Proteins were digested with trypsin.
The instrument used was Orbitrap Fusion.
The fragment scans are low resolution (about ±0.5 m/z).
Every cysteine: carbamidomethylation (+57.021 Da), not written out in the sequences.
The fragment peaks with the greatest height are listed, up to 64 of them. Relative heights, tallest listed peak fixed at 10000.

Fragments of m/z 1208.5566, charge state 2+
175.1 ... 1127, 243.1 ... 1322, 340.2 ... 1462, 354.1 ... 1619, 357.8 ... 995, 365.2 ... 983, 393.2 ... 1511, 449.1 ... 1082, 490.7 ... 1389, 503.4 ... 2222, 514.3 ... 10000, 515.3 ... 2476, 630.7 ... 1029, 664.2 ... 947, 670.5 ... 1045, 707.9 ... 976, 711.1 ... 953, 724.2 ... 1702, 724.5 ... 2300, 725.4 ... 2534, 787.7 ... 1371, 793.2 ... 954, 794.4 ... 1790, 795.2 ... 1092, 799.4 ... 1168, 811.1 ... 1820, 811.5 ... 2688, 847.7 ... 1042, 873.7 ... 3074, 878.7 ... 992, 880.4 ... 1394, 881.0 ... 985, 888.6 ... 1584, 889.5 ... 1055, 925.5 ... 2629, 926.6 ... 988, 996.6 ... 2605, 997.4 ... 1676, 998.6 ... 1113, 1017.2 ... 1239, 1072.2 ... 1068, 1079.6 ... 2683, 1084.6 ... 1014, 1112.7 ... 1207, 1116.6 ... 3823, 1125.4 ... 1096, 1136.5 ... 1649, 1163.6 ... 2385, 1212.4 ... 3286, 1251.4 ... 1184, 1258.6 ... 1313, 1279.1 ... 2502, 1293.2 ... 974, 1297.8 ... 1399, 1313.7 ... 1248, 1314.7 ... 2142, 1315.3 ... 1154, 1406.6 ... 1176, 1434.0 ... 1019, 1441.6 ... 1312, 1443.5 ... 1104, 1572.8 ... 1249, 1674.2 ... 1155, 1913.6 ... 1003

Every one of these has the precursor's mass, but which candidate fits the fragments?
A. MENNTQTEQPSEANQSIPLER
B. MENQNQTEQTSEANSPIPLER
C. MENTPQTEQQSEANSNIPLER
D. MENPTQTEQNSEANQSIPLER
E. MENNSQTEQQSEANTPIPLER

Candidate B: MENQNQTEQTSEANSPIPLER.

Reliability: 99%
Assignments: {"y1": 175.1, "b2-H2O": 243.1, "y4": 514.3, "y4 isotope": 515.3, "y6": 724.5, "y7-NH3": 794.4, "y7": 811.5, "y8": 925.5, "y8 isotope": 926.6, "y9": 996.6, "y9 isotope": 997.4, "y10": 1125.4, "y11": 1212.4, "y12": 1313.7, "y13": 1441.6}